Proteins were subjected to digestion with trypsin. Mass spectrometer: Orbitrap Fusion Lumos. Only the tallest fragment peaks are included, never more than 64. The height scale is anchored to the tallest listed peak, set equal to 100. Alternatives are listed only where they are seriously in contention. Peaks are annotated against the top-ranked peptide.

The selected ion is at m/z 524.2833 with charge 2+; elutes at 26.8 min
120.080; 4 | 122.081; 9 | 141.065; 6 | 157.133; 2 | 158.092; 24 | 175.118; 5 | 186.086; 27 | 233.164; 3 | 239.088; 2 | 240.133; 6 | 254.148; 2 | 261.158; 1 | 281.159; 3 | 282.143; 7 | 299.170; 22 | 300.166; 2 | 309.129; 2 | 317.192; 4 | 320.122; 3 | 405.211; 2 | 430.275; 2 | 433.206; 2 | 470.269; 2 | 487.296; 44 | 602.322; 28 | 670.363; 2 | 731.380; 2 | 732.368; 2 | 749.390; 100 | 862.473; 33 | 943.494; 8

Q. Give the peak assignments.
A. 120.080 = imm F | 158.092 = a2 | 175.118 = y1 | 186.086 = b2 | 233.164 = int. IF-CO | 261.158 = int. IF | 281.159 = b3-H2O | 282.143 = b3-NH3 | 299.170 = b3 | 300.166 = y3-NH3 | 317.192 = y3 | 320.122 = int. FDG | 430.275 = y4 | 433.206 = int. IFDG | 470.269 = y5-NH3 | 487.296 = y5 | 602.322 = y6 | 732.368 = y7-NH3 | 749.390 = y7 | 862.473 = y8

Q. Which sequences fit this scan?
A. NAIFDGLAAR - 99%

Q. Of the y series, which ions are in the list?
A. y1, y3, y4, y5, y6, y7 and y8.

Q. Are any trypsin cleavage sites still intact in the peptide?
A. None.